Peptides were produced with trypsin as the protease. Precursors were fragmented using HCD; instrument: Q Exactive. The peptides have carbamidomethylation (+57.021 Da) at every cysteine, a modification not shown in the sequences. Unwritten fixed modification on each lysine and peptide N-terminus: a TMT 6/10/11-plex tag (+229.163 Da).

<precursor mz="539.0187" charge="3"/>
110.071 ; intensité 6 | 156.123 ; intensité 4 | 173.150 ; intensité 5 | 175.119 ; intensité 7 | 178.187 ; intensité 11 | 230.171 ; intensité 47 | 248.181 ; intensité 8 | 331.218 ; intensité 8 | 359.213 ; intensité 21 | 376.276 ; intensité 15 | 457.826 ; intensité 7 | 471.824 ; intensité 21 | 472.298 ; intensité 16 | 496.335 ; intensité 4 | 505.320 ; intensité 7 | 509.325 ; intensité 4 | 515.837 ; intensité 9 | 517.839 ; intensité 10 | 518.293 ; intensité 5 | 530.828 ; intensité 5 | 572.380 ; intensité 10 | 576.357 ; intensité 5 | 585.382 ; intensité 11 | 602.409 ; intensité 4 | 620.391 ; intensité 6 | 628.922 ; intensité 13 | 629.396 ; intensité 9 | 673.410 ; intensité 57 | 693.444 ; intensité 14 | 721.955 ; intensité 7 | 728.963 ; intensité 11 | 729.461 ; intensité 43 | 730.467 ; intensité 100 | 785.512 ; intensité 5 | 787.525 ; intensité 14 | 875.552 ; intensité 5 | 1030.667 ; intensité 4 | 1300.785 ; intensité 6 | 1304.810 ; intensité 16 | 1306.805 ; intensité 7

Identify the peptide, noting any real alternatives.
EIIKPAEK
Match probability: 99%

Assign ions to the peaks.
230.171 whole tag | 331.218 a1 | 359.213 b1 | 376.276 y1 | 471.824 b4 2+ | 472.298 b2 | 505.320 y2 | 515.837 y5 2+ | 572.380 y6 2+ | 576.357 y3 | 585.382 b3 | 620.391 b7 2+ | 628.922 y7 2+ | 673.410 y4 | 1030.667 y5

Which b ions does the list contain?
b1, b2, b3, b4 and b7.

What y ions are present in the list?
y1, y2, y3, y4, y5, y6 and y7.

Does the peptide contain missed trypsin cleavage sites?
None present.

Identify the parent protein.
Periostin (POSTN, Q15063), residues 490 to 497.